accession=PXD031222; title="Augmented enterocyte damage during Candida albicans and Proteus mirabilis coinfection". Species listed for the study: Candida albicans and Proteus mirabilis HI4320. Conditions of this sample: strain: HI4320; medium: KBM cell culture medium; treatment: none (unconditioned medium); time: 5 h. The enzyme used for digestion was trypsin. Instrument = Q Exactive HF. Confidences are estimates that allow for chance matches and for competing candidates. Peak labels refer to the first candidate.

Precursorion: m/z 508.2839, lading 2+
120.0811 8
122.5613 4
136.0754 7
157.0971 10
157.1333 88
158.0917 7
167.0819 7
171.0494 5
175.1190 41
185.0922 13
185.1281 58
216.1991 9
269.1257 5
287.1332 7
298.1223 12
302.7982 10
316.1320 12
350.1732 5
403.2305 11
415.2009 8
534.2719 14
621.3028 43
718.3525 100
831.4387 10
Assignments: {"y1 +R": 175.1190, "y3 +VE": 403.2305, "y4 +M": 534.2719, "y5 +S": 621.3028, "y6 +P": 718.3525, "y7 +L": 831.4387, "b2 +AL": 185.1281, "y1-NH3": 158.0917, "y2-NH3": 287.1332, "a2": 157.1333, "int. PS-CO": 157.0971, "int. PS-H2O": 167.0819, "int. PS": 185.0922, "int. PSM-H2O": 298.1223, "int. PSM": 316.1320, "int. PSMV": 415.2009}
Proposed peptides:
  ALLPSMVER | near certain, 99%
Chemical formula: C44H78N12O13S
Calculated mass: 1014.5532 Da
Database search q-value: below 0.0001
Protein: NADP-dependent L-serine/L-allo-threonine dehydrogenase (ydfG, B4EVX9)
Order taken from the database: A1-L2, V7-E8